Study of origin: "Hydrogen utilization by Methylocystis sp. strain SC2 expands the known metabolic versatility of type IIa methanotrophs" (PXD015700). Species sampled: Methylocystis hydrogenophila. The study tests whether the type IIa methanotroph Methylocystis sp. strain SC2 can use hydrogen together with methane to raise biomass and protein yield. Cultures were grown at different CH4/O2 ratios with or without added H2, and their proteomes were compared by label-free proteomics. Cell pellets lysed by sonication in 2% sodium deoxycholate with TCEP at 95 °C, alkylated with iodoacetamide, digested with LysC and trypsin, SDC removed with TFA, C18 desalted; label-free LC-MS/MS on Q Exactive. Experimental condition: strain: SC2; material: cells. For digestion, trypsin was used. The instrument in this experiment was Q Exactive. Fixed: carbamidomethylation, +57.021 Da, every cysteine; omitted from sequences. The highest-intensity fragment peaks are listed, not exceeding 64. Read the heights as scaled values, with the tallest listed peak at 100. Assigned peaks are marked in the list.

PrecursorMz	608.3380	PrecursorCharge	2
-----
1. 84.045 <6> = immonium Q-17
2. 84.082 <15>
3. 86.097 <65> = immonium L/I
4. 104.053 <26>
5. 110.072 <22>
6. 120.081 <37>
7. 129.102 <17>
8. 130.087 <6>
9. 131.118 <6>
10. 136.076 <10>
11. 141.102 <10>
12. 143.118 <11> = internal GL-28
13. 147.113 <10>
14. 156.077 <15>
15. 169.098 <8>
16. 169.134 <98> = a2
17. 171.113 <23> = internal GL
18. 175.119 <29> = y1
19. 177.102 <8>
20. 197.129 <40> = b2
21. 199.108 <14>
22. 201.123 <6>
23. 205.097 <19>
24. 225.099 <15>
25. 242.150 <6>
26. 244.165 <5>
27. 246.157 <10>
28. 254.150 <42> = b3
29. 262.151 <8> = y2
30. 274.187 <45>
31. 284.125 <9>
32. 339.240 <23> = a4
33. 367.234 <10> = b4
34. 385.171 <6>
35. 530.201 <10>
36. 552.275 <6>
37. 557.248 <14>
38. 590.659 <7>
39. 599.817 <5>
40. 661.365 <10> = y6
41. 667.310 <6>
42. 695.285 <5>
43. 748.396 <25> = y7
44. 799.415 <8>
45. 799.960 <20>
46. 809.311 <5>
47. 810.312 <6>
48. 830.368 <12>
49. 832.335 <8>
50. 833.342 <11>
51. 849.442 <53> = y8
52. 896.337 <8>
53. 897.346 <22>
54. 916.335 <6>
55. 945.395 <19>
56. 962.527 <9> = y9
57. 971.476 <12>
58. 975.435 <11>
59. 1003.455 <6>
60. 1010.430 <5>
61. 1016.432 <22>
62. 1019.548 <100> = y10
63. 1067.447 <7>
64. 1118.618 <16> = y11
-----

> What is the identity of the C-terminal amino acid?
R (arginine).

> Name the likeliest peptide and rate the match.
- PVGLTSTQAVSR, probability 99%

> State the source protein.
tRNA pseudouridine synthase B (truB, A0ABX6EJX5, Methylocystis rosea), residues 20 to 31.

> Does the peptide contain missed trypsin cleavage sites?
Missed sites: 0.

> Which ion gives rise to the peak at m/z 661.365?
Assignment for m/z 661.365: y6, i.e. the last 6 residues (TQAVSR), charge 1+.

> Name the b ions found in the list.
b2, b3 and b4.